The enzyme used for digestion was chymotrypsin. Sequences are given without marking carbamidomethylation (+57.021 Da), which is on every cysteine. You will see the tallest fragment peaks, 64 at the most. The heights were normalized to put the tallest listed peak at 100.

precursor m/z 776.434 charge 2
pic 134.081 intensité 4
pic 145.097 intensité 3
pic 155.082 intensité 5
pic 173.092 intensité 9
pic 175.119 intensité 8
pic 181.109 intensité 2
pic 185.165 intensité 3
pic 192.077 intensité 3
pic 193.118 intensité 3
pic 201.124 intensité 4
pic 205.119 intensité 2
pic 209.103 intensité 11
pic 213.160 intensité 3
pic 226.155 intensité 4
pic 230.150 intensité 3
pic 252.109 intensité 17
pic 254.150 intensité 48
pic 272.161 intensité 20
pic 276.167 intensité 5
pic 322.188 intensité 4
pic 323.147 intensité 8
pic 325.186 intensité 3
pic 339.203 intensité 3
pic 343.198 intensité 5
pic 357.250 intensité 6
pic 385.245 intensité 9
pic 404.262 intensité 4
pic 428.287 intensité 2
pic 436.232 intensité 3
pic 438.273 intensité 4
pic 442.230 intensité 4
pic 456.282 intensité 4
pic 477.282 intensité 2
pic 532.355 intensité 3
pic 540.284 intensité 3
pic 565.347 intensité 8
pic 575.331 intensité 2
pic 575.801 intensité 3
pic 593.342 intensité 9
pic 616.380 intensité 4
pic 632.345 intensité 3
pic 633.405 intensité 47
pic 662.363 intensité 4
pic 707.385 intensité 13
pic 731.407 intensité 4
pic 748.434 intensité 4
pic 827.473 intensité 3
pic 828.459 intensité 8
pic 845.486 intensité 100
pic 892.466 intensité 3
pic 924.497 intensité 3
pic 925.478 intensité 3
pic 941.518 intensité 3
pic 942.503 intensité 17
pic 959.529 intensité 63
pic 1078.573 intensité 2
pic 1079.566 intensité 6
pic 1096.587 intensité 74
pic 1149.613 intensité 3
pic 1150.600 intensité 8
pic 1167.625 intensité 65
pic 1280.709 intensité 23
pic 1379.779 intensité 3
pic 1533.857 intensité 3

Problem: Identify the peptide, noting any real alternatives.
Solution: ATVIAHNPDTKKTR
Chance of being right: 99%
Other possibilities: none found

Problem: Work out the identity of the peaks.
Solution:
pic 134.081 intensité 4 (unknown)
pic 145.097 intensité 3 (a(2))
pic 155.082 intensité 5 (b(2)-H2O)
pic 173.092 intensité 9 (b(2))
pic 175.119 intensité 8 (y(1))
pic 181.109 intensité 2 (internal AH-CO)
pic 185.165 intensité 3 (internal VI-CO)
pic 192.077 intensité 3 (unknown)
pic 193.118 intensité 3 (unknown)
pic 201.124 intensité 4 (internal TV)
pic 205.119 intensité 2 (unknown)
pic 209.103 intensité 11 (internal AH)
pic 213.160 intensité 3 (internal VI)
pic 226.155 intensité 4 (unknown)
pic 230.150 intensité 3 (internal TK)
pic 252.109 intensité 17 (internal HN)
pic 254.150 intensité 48 (b(3)-H2O)
pic 272.161 intensité 20 (b(3))
pic 276.167 intensité 5 (y(2))
pic 322.188 intensité 4 (internal IAH)
pic 323.147 intensité 8 (internal AHN)
pic 325.186 intensité 3 (unknown)
pic 339.203 intensité 3 (unknown)
pic 343.198 intensité 5 (unknown)
pic 357.250 intensité 6 (a(4))
pic 385.245 intensité 9 (b(4))
pic 404.262 intensité 4 (y(3))
pic 428.287 intensité 2 (a(5))
pic 436.232 intensité 3 (internal IAHN)
pic 438.273 intensité 4 (b(5)-H2O)
pic 442.230 intensité 4 (internal PDTK)
pic 456.282 intensité 4 (b(5))
pic 477.282 intensité 2 (unknown)
pic 532.355 intensité 3 (y(4))
pic 540.284 intensité 3 (y(9)-NH3²⁺)
pic 565.347 intensité 8 (a(6))
pic 575.331 intensité 2 (b(6)-H2O)
pic 575.801 intensité 3 (y(10)-NH3²⁺)
pic 593.342 intensité 9 (b(6))
pic 616.380 intensité 4 (y(5)-NH3)
pic 632.345 intensité 3 (y(11)-NH3²⁺)
pic 633.405 intensité 47 (y(5))
pic 662.363 intensité 4 (unknown)
pic 707.385 intensité 13 (b(7))
pic 731.407 intensité 4 (y(6)-NH3)
pic 748.434 intensité 4 (y(6))
pic 827.473 intensité 3 (y(7)-H2O)
pic 828.459 intensité 8 (y(7)-NH3)
pic 845.486 intensité 100 (y(7))
pic 892.466 intensité 3 (unknown)
pic 924.497 intensité 3 (unknown)
pic 925.478 intensité 3 (unknown)
pic 941.518 intensité 3 (y(8)-H2O)
pic 942.503 intensité 17 (y(8)-NH3)
pic 959.529 intensité 63 (y(8))
pic 1078.573 intensité 2 (y(9)-H2O)
pic 1079.566 intensité 6 (y(9)-NH3)
pic 1096.587 intensité 74 (y(9))
pic 1149.613 intensité 3 (y(10)-H2O)
pic 1150.600 intensité 8 (y(10)-NH3)
pic 1167.625 intensité 65 (y(10))
pic 1280.709 intensité 23 (y(11))
pic 1379.779 intensité 3 (y(12))
pic 1533.857 intensité 3 (unknown)

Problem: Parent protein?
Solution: Large ribosomal subunit protein uL2 (rpl-8, Q9XVF7), residues 134 to 147.

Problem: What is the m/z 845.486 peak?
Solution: mz=845.486; ion=y(7); description=the last 7 residues (PDTKKTR), charge 1+